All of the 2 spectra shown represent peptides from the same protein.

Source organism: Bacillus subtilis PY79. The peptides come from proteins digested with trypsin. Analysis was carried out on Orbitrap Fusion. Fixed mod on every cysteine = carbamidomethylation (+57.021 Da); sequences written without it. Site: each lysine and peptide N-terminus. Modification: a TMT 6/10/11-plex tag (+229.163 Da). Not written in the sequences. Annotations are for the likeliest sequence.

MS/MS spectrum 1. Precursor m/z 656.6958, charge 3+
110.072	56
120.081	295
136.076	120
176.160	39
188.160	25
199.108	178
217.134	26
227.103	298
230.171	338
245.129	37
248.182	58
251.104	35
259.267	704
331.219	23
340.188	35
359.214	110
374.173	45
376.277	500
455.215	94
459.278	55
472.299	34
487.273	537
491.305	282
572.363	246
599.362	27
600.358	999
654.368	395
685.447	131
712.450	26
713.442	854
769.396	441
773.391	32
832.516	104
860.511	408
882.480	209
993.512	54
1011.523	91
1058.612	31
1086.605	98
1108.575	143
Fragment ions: 120.081: imm. F, 136.076: imm. Y, 199.108: internal-PE-28, 217.134: internal-FP-28, 227.103: internal-PE, 230.171: intact tag, 245.129: internal-FP, 331.219: a1, 340.188: internal-PEI, 359.214: b1, 374.173: internal-FPE, 376.277: y1, 455.215: internal-PEID, 459.278: a2, 487.273: b2, 491.305: y2, 572.363: a3, 600.358: b3, 654.368: y3, 685.447: a4, 713.442: b4, 769.396: y4, 832.516: a5, 860.511: b5, 882.480: y5, 993.512: y6-18, 1011.523: y6, 1058.612: a7, 1086.605: b7, 1108.575: y7
Possible peptides:
* EQLIFPEIDYDK (0.99)

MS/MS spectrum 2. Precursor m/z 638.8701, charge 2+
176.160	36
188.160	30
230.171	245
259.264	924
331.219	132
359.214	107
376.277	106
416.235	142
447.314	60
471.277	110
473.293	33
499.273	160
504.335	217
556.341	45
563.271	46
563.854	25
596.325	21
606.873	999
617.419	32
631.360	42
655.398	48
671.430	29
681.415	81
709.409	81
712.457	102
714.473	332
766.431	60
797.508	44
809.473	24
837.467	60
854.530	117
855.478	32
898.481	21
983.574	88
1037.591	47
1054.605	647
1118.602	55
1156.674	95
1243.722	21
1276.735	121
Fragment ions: 230.171: intact tag, 331.219: a1, 359.214: b1, 376.277: y1, 416.235: b2, 447.314: y2, 499.273: b3-64, 504.335: y3, 563.271: b3, 596.325: b4-64, 606.873: precursor-64(2+), 617.419: y4, 709.409: b5-64, 714.473: y5, 766.431: b6-64, 797.508: y6-64, 837.467: b7-64, 854.530: y7-64, 1276.735: precursor
Possible peptides:
* EGM[+15.9949]PIGAK (0.99)

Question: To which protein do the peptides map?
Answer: Large ribosomal subunit protein uL5 (rplE, P12877).

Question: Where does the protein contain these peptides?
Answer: EGMPIGAK (81-88), EQLIFPEIDYDK (134-145).

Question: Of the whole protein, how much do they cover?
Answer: The peptides cover 20 of the 179 residues, i.e. 11%.